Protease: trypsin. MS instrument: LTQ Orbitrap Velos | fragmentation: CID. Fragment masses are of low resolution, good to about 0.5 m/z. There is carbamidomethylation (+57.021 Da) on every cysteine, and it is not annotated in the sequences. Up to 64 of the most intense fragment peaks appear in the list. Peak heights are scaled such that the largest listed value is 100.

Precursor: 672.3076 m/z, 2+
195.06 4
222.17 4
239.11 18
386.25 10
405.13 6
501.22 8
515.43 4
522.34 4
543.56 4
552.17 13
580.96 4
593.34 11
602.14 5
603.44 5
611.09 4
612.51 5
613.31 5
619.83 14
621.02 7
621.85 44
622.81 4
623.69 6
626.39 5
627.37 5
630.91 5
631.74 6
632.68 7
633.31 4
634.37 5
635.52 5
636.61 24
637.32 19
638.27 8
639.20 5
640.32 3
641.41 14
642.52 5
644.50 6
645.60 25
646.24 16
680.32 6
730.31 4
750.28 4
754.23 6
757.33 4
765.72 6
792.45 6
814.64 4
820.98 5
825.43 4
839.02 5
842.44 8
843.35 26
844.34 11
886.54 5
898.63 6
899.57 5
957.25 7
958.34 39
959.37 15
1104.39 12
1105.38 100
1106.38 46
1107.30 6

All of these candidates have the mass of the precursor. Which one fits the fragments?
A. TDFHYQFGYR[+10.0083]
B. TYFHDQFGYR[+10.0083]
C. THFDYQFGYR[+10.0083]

Candidate C. Matched ions (b and y): 7 for A, 5 for B and 11 for C.

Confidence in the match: 99%
Annotated peaks: y8 = 1105.38; y8 iso1 = 1106.38; y9^2+ = 621.85; y7 = 958.34; y6 = 843.35; b2 = 239.11; b5-18 = 646.24; y7 iso1 = 959.37; y4 = 552.17; y6 iso1 = 844.34; b3 = 386.25; b4 = 501.22; y3 = 405.13; y5 = 680.32; b6 = 792.45